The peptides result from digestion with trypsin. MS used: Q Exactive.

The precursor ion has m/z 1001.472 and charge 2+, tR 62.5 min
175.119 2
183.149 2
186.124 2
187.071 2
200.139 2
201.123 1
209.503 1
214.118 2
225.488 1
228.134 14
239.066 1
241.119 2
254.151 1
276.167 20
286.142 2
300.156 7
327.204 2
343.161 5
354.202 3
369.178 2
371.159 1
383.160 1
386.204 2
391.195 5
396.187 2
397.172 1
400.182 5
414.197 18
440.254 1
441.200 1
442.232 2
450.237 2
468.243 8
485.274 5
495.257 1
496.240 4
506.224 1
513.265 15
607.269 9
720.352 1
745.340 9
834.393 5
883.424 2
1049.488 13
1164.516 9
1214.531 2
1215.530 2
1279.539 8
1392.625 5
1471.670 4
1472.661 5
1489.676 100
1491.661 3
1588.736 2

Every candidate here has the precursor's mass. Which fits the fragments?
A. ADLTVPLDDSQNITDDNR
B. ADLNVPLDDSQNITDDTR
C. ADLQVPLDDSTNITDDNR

The answer is B, ADLNVPLDDSQNITDDTR. b and y ions matched in the spectrum: 3 for A, 18 for B and 3 for C.

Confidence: 99%
Peaks accounted for: 175.119 (y1+), 276.167 (y2+), 391.195 (y3+), 506.224 (y4+), 607.269 (y5+), 720.352 (y6+), 834.393 (y7+), 1049.488 (y9+), 1164.516 (y10+), 1279.539 (y11+), 1392.625 (y12+), 1489.676 (y13+), 745.340 (y13++), 1588.736 (y14+), 187.071 (b2+), 300.156 (b3+), 414.197 (b4+), 513.265 (b5+), 1471.670 (y13-H2O+), 1472.661 (y13-NH3+), 396.187 (b4-H2O+), 397.172 (b4-NH3+), 495.257 (b5-H2O+), 496.240 (b5-NH3+), 386.204 (a4+), 485.274 (a5+), 186.124 (internal NV-CO), 200.139 (internal LN-CO), 214.118 (internal NV), 228.134 (internal LN), 327.204 (internal LNV), 343.161 (internal DLN), 441.200 (internal PLDD), 442.232 (internal DLNV)